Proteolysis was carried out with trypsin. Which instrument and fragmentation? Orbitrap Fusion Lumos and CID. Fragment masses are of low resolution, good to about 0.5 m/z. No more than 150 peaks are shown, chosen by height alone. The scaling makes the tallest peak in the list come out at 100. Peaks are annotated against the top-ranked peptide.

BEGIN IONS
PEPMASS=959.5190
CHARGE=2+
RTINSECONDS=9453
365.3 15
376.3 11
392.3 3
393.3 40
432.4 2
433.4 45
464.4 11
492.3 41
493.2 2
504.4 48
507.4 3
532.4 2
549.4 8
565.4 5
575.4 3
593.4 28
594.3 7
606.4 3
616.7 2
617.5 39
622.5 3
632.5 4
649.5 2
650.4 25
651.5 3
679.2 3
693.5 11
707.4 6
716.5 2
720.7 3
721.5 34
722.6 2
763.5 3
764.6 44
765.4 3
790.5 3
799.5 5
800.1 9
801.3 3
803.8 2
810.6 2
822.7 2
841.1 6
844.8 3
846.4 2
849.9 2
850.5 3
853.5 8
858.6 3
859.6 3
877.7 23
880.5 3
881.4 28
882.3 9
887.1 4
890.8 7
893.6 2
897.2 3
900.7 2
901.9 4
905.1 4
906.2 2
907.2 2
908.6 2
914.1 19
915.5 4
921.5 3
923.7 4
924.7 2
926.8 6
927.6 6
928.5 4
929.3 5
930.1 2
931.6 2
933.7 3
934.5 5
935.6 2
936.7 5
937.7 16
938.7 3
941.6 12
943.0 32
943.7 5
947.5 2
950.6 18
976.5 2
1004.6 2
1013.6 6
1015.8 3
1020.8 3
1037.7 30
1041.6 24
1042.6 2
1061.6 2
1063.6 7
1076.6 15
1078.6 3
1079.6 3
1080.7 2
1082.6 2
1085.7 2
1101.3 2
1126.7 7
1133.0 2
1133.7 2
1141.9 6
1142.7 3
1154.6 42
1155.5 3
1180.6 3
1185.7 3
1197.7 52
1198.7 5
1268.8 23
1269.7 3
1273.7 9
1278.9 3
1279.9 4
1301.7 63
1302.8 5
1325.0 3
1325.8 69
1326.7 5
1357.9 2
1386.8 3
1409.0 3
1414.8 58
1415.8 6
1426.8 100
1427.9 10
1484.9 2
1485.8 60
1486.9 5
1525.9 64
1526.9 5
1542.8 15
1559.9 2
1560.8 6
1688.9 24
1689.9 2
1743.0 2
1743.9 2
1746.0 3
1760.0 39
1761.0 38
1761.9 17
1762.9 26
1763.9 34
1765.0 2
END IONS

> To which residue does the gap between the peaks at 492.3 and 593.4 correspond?
They sit 101.1 apart, and that matches threonine (T) (residue mass 101.0).

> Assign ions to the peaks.
y1 = 376.3; y2 = 433.4; y3 = 504.4; y4 = 617.5; y5 = 764.6; y6 = 877.7; y7 = 1037.7; y8 = 1197.7; y9 = 1268.8; y10 = 1325.8; y11 = 1426.8; y12 = 1525.9; b1 = 393.3; b2 = 492.3; b3 = 593.4; b4 = 650.4; b5 = 721.5; b6 = 881.4; b7 = 1041.6; b8 = 1154.6; b9 = 1301.7; b10 = 1414.8; b11 = 1485.8; b12 = 1542.8; y8-NH3 = 1180.6; b3-H2O = 575.4; b4-H2O = 632.5; a1 = 365.3; a2 = 464.4; a3 = 565.4; a4 = 622.5; a5 = 693.5; a6 = 853.5; a7 = 1013.6; a8 = 1126.7; a9 = 1273.7; a10 = 1386.8; prec-H2O²⁺ = 950.6; b2 isotope = 493.2; b3 isotope = 594.3; b4 isotope = 651.5; b5 isotope = 722.6; y5 isotope = 765.4; b6 isotope = 882.3; b7 isotope = 1042.6; b8 isotope = 1155.5; y8 isotope = 1198.7; y9 isotope = 1269.7; b9 isotope = 1302.8; y10 isotope = 1326.7; b10 isotope = 1415.8; y11 isotope = 1427.9; b11 isotope = 1486.9; y12 isotope = 1526.9

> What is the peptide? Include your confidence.
(+229.16)-YVTGAC(+57.02)C(+57.02)LFLAGK(+229.16) [99%]